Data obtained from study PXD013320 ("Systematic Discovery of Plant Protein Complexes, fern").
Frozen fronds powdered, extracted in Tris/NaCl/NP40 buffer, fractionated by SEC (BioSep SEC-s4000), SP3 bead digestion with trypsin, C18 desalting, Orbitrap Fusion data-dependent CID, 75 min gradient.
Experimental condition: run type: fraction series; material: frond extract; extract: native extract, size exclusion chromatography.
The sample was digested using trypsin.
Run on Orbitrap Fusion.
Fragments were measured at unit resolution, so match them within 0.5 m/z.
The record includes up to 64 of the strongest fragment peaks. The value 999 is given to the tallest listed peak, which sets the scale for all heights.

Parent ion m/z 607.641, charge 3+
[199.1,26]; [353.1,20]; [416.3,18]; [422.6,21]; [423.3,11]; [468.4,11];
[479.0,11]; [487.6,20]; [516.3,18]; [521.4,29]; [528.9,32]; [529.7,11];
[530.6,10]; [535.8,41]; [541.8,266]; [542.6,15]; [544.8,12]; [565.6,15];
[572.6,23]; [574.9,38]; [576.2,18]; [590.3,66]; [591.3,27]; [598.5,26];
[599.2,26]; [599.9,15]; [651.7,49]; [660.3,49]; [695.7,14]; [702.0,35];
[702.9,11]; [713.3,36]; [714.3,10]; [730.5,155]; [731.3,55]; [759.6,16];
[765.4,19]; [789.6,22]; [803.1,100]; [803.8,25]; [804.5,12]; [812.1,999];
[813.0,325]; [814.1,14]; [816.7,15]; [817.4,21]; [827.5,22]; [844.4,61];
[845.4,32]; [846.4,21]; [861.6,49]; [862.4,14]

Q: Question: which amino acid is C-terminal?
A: Lysine, i.e. K.

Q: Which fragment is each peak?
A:
  702.0 y13++
  730.5 y14++
  812.1 y15++
  541.8 y15+++
  861.6 y16++
  199.1 b2
  528.9 b10++
  789.6 b15++
  803.1 y15-H2O++

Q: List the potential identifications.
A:
  VVYGTGDAHRPGGFYPK: 99%